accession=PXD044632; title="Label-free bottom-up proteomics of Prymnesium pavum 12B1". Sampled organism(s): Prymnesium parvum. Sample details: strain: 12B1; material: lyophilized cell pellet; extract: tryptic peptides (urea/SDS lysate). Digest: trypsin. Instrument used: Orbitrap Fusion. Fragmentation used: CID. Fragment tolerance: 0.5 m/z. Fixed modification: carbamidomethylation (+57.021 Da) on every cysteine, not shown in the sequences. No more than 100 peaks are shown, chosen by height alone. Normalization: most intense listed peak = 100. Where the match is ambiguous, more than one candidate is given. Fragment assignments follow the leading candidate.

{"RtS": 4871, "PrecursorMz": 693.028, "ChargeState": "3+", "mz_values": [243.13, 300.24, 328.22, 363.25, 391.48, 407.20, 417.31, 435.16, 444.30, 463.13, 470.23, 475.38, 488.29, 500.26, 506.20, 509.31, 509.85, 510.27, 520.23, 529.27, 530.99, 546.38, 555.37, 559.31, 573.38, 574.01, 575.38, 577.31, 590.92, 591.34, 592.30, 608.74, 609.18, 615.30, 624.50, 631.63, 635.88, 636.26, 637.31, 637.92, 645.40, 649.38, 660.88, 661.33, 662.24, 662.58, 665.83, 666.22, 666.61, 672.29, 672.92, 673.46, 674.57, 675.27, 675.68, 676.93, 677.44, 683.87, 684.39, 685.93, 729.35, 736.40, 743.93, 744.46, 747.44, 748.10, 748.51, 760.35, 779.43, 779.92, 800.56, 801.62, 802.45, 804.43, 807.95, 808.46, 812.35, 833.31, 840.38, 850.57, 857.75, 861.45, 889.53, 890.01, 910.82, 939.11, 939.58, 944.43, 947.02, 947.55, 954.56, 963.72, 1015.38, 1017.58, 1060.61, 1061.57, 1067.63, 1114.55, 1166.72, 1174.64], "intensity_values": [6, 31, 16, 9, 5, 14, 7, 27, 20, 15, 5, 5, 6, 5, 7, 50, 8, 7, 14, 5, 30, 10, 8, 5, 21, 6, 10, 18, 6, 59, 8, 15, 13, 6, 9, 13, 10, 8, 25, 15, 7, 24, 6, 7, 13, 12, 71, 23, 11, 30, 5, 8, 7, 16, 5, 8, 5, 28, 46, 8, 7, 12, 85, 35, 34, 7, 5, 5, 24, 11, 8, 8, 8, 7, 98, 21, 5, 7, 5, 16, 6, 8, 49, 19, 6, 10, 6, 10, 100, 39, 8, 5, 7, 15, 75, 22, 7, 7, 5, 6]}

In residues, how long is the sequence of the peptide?
Length: 20 residues.

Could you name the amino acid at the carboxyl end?
That is arginine (R).

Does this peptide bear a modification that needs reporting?
No reportable modification.

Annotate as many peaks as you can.
ion	m/z
y18++	947.02
y16++	807.95
y14++	743.93
y9+	1060.61
y12++	665.83
b6+	591.34
b11++	509.31
y17++	889.53
b8+	747.44
b3+	300.24
y9++	530.99
y11++	637.31
y15++	779.43
y9+ iso1	1061.57
y5+	573.38
y4+	444.30
y7+	850.57
y10++	608.74
b11+	1017.58
b5+ or y15+++	520.23
b14-H2O++	662.58
y6+	736.40
b10+	861.45
b6+ iso1	592.30
y5-H2O+	555.37
b12+	1114.55
b9+	804.43
y8+	963.72

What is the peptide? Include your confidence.
ALDYGAVGGGRPINYEAVVR
Probability correct: 99%
Close rivals: none in contention

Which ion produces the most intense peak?
The identity of the m/z 947.02 peak is y18++: the last 18 residues (DYGAVGGGRPINYEAVVR), charge 2+.